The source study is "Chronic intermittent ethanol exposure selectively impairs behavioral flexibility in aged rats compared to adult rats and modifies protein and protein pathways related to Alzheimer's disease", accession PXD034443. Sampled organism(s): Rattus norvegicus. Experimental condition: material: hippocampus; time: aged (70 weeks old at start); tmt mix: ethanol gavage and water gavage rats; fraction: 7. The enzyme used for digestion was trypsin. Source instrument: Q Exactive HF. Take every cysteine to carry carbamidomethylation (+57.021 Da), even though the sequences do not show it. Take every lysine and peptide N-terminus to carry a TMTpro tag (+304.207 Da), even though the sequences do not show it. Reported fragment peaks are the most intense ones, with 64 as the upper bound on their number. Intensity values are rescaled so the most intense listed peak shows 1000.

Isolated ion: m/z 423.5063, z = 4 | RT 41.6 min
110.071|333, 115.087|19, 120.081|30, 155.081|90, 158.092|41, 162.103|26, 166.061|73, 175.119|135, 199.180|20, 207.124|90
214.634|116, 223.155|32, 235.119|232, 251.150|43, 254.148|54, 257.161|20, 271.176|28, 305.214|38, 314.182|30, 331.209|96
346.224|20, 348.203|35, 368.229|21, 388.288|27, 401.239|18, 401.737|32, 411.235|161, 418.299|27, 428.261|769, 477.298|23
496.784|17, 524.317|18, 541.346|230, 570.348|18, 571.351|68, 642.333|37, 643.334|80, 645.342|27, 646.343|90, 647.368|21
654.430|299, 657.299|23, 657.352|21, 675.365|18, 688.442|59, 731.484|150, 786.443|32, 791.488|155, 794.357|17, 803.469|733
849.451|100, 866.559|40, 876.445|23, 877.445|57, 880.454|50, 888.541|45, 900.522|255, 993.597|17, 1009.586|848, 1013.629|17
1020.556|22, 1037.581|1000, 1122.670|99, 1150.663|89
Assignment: INRDPHLLPGVR (prob. 0.99)
Calculated mass: 1689.9963 Da; Share of listed intensity explained: 84%; Bond coverage: 9 of 11; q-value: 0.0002; Protein match: Metabotropic glutamate receptor 2 (Grm2, P31421); Organism: Rattus norvegicus; Neutral mass: 1689.996 Da; Order not shown by the fragments: N2-R3, G10-V11
Assignments:
1037.58 b6
1009.59 a6
428.26 y4
803.47 b4
110.07 imm. H
654.43 y6
900.52 b5
235.12 int(PH)
541.35 y5
411.24 y4-NH3
791.49 y7
175.12 y1
214.63 y4²⁺
1122.67 a7
331.21 y3
155.08 int(PG)
207.12 int(PH-CO)
1150.66 b7
688.44 b3
254.15 int(PGV)
888.54 y8
251.15 int(HL)
158.09 y1-NH3
305.21 tag ion
348.20 int(PHL)
786.44 b4-NH3
223.16 int(HL-CO)
314.18 y3-NH3
271.18 y5²⁺
418.30 b1
1020.56 b6-NH3
257.16 y2-NH3
524.32 y5-NH3